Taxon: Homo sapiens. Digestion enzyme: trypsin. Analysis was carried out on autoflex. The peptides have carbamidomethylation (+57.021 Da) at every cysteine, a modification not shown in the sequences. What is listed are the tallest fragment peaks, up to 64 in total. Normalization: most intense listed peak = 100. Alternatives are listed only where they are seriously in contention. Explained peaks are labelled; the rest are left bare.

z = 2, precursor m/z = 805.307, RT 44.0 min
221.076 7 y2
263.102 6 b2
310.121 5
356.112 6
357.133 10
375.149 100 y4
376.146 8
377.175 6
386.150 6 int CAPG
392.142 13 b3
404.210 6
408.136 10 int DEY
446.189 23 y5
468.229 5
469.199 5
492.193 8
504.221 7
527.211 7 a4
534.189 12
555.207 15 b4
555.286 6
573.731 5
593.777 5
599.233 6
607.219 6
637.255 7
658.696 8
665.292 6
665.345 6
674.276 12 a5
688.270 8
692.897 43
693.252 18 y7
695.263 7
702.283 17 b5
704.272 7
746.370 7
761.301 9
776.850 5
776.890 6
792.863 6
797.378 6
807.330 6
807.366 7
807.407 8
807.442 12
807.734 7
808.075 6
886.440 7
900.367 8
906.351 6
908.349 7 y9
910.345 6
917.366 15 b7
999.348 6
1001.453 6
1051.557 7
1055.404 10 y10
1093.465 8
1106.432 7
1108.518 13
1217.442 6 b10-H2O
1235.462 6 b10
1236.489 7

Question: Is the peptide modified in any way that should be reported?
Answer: No modification to report.

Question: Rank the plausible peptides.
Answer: FDEYFSQSCAPGSD
Reliability: 0.99

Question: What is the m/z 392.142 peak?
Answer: The peak at m/z 392.142 belongs to b3, i.e. the first 3 residues (FDE), charge 1+.

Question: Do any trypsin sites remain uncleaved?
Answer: No missed cleavages.